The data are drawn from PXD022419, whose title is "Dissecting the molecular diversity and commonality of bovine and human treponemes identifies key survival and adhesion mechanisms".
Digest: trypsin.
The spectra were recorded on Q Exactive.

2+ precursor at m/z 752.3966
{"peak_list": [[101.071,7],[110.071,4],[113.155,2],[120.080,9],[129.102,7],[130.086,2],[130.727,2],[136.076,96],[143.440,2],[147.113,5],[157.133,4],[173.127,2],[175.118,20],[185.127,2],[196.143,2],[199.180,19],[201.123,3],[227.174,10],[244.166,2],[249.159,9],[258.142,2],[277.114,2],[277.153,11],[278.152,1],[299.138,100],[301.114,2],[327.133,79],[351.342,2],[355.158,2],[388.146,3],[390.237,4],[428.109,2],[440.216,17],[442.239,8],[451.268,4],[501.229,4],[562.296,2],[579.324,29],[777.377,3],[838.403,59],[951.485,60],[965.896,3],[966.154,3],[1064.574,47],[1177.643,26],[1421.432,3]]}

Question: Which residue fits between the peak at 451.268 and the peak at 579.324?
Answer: Observed 128.056, residue mass 128.059, matched to glutamine (Q).

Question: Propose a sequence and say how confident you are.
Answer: {"YYIILSGDQLYR": "99%"}

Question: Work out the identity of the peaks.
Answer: [(101.071, "immonium Q"), (136.076, "immonium Y"), (173.127, "LS-CO internal"), (175.118, "y1+"), (199.180, "II-CO internal"), (201.123, "LS internal"), (227.174, "II internal"), (249.159, "YI-CO internal"), (258.142, "LSG internal"), (277.153, "YI internal"), (299.138, "a2+"), (301.114, "GDQ internal"), (327.133, "b2+"), (388.146, "SGDQ internal"), (390.237, "YII internal"), (440.216, "b3+"), (451.268, "y3+"), (562.296, "y4-NH3+"), (579.324, "y4+"), (838.403, "y7+"), (951.485, "y8+"), (1064.574, "y9+"), (1177.643, "y10+")]